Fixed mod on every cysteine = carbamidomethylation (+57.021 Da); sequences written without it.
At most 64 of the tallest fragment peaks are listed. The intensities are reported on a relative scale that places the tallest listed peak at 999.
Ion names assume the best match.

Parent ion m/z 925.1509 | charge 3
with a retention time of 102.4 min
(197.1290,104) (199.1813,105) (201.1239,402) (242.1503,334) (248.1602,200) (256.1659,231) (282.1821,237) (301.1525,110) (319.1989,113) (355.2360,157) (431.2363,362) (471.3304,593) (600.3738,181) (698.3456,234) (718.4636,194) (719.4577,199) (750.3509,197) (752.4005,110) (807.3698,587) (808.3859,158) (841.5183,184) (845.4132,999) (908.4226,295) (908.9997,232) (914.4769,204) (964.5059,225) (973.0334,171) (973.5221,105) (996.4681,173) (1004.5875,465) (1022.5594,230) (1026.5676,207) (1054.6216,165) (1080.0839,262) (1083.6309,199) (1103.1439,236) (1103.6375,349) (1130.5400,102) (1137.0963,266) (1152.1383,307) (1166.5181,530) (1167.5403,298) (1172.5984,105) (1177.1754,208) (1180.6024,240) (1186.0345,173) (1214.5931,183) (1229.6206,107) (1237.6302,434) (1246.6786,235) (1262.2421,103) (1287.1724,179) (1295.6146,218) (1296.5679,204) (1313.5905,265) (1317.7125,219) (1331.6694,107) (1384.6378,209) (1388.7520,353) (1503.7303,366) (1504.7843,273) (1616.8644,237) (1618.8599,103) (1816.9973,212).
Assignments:
mz,ion
201.1239,b2+
282.1821,b3-H2O+
301.1525,int. SVN
471.3304,y4+
600.3738,y5+
752.4005,y13++
841.5183,y7+
908.9997,y16++
964.5059,y17-NH3++
973.0334,y17++
1004.5875,y8+
1022.5594,y18++
1080.0839,y19++
1137.0963,y20++
1180.6024,y21++
1237.6302,y22++
1246.6786,y10+
1287.1724,y23++
1317.7125,y11+
1388.7520,y12+
1616.8644,y14+
1816.9973,y16+
Peptide call: ISVNSNN(deam)VQSLLDAANQYQIEPVKK 75% or ISVNSN(deam)NVQSLLDAANQYQIEPVKK 15% or ISVNSNNVQ(deam)SLLDAANQYQIEPVKK 5%
Too few site-determining ions to place the modification firmly.
Protein match: Kelch-like protein 7 (KLHL7, Q8IXQ5)
Position in protein: 107-131
Taxon: Homo sapiens

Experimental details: Material from Homo sapiens was analysed. Proteolytic enzyme: trypsin. Fragmentation mode: HCD.